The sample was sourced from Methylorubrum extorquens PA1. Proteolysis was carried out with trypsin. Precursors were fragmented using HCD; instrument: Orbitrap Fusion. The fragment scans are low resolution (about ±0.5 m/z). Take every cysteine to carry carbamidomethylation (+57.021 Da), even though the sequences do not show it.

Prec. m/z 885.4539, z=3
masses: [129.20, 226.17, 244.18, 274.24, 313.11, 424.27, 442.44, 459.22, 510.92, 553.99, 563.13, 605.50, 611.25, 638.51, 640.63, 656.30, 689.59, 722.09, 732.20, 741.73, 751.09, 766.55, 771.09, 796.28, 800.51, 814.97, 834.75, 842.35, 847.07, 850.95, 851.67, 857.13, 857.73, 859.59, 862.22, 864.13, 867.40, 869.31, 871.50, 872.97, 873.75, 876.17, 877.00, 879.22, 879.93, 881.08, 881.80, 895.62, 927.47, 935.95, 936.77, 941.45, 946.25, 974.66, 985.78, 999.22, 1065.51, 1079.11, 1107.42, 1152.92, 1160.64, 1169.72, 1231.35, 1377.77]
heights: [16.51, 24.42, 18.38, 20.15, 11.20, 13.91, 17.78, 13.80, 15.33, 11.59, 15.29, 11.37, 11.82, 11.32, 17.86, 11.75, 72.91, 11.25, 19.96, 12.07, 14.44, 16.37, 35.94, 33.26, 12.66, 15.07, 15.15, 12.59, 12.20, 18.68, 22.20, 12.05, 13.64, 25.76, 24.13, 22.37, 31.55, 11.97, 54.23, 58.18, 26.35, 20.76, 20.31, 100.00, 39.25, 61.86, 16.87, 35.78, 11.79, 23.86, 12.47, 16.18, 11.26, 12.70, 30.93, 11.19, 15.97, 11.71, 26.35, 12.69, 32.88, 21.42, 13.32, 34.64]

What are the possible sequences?
EAAGIGWVGWSYPQSGIVATIQHAR (0.99)

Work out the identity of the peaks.
a(3) = 244.18; b(5)-18 = 424.27; y(16)(3+) = 605.50; y(13)(2+) = 689.59; y(14)(2+) = 771.09; y(7) = 796.28; b(17)-18(2+) = 871.50; y(8) = 895.62; y(17)(2+) = 935.95; y(18)(2+) = 985.78; y(10) = 1065.51; y(20)(2+) = 1107.42; y(13) = 1377.77

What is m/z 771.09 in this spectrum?
Peak m/z 771.09 -> y(14)(2+): the last 14 residues (YPQSGIVATIQHAR), charge 2+.

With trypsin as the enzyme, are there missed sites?
No site was missed.

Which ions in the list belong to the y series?
y7, y8, y10, y13, y14, y16, y17, y18 and y20.

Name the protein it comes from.
Putative ubiquinone biosynthesis hydroxylase/monooxygenase (TK0001_3840, A0A2N9AT22), residues 189 to 213.